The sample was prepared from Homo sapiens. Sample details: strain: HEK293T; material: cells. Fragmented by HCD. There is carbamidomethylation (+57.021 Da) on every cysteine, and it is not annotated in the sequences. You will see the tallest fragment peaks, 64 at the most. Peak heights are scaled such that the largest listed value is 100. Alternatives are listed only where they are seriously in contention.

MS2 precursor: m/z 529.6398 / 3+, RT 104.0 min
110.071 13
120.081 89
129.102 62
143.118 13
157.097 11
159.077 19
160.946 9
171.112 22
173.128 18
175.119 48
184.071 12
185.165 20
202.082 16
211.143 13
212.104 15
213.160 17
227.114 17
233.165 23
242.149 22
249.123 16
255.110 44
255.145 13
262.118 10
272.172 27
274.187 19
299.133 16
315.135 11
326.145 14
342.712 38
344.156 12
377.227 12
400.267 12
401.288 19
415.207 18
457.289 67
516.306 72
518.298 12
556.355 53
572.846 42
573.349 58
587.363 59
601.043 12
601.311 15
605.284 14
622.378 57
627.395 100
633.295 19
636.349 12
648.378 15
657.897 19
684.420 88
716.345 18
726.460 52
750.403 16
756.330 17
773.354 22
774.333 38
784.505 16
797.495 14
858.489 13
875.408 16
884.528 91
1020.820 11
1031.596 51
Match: GGSAAVLFSAVAVGKPR (very high, 99%)
Modified residues: none
Molecular formula: C71H119N21O20
Error: +2.2 ppm
Matched intensity: 63%
Source protein: Serine/threonine-protein phosphatase PGAM5, mitochondrial (PGAM5, Q96HS1)
Position in protein: 16-32
Precursor neutral mass: 1585.898 Da
Annotated peaks:
mz,ion
120.081,immonium F
129.102,VG-CO internal
143.118,AV-CO internal
157.097,VG internal
159.077,SA internal
171.112,AV internal
175.119,y1
184.071,b3-H2O
185.165,VL-CO internal
202.082,b3
213.160,VL internal
242.149,AAV internal
255.110,b4-H2O
255.145,y2-NH3
272.172,y2
326.145,b5-H2O
344.156,b5
400.267,y3
457.289,y4
516.306,y10^2
556.355,y5
572.846,y11^2
573.349,y11^2+i
622.378,y12^2
627.395,y6
657.897,y13^2
726.460,y7
797.495,y8
884.528,y9
1031.596,y10